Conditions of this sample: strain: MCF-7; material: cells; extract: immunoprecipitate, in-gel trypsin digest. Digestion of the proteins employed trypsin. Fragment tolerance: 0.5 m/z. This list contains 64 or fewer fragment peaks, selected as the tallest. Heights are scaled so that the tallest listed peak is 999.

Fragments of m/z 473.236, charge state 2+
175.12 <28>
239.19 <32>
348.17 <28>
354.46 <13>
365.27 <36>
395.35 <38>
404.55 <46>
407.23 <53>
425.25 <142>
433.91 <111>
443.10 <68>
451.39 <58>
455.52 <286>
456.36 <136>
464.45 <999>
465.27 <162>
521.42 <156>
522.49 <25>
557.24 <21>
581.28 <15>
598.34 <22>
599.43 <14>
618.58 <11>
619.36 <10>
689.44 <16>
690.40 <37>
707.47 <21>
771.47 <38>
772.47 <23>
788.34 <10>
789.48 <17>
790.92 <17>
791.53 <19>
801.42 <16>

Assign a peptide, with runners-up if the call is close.
HTADRW(+3.99)R, strong, 90%

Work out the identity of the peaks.
175.12 is y1, 365.27 is y2, 521.42 is y3, 707.47 is y5, 239.19 is b2, 425.25 is b4, 771.47 is b6, 348.17 is y2-17, 689.44 is y5-18, 690.40 is y5-17, 407.23 is b4-18, 464.45 is p-18^2, 522.49 is y3 iso1, 772.47 is b6 iso1

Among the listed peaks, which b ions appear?
b2, b4 and b6.

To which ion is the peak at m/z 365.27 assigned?
The m/z 365.27 peak is y2, meaning the last 2 residues (WR), charge 1+.

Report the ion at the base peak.
The ion observed at m/z 464.45 is p-18^2. It represents the whole peptide after loss of water.